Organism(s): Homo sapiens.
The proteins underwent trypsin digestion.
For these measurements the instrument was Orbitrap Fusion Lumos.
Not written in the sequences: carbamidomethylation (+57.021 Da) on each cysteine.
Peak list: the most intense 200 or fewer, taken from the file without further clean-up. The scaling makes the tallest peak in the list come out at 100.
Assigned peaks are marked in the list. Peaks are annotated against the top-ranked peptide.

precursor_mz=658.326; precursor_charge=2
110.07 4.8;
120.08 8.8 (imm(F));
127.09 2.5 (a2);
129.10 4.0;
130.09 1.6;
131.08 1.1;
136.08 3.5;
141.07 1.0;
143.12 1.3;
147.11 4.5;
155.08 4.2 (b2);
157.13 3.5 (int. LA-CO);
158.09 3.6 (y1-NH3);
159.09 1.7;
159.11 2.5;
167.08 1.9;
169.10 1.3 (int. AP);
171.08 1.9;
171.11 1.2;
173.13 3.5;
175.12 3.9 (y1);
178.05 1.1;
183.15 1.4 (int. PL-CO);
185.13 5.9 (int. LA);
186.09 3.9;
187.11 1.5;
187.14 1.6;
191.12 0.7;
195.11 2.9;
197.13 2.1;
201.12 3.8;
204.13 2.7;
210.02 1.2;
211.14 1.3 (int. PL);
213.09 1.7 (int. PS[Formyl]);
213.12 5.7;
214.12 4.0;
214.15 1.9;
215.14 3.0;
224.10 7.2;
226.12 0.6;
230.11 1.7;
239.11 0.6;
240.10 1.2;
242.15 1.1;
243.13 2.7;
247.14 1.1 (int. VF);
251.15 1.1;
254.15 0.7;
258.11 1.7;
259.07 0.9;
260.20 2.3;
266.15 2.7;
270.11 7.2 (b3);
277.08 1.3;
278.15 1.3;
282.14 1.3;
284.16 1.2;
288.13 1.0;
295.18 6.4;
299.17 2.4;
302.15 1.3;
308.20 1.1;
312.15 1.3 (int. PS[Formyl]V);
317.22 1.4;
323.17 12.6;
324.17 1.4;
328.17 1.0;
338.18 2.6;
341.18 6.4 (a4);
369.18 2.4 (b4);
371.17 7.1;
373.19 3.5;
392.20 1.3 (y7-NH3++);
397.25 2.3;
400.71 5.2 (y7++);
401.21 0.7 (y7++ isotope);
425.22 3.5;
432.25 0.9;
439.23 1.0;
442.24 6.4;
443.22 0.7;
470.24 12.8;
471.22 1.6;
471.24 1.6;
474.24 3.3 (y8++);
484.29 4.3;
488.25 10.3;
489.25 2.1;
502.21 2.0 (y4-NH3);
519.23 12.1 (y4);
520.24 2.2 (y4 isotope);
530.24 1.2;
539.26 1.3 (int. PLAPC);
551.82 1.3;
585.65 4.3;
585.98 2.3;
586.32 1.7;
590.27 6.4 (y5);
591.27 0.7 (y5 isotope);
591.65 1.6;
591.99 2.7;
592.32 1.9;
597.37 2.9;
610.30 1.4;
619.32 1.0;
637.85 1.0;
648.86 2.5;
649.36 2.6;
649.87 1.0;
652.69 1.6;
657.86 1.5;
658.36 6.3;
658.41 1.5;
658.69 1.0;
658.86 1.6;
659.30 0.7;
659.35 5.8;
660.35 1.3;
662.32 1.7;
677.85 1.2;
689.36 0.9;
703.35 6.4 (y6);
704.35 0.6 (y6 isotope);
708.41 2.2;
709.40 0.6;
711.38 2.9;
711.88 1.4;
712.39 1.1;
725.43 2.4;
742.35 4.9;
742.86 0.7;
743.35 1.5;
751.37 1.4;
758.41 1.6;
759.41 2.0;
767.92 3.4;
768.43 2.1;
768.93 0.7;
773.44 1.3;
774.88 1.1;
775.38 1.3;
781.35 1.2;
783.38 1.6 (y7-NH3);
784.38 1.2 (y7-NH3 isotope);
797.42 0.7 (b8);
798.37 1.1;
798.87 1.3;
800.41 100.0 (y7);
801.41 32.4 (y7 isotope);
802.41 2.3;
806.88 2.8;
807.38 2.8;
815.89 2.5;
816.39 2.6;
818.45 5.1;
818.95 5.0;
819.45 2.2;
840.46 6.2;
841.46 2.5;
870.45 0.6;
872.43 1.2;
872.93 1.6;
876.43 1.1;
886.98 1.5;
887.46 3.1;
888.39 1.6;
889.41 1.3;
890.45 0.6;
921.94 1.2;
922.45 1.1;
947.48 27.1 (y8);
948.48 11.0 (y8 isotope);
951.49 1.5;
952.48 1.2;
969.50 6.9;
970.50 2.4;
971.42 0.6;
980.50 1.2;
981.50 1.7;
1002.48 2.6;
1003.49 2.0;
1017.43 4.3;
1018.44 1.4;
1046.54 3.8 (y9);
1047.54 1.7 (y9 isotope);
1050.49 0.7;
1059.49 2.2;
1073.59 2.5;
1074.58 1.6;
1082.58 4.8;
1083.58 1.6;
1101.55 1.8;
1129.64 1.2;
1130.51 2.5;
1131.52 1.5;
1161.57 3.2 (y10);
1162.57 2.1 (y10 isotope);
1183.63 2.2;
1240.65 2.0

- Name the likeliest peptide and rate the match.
  GPS[Formyl]VFPLAPCSR
Reliability: 90%

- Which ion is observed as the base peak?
  m/z 800.41 is due to y7, that is, the last 7 residues (PLAPCSR), charge 1+.

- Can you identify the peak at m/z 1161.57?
  m/z 1161.57 is assigned as y10, that is, the last 10 residues (SVFPLAPCSR), charge 1+.

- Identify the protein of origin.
  Immunoglobulin heavy constant gamma 2 (IGHG2, P01859), residues 5 to 16 (not unique: other genes encoding it, 2).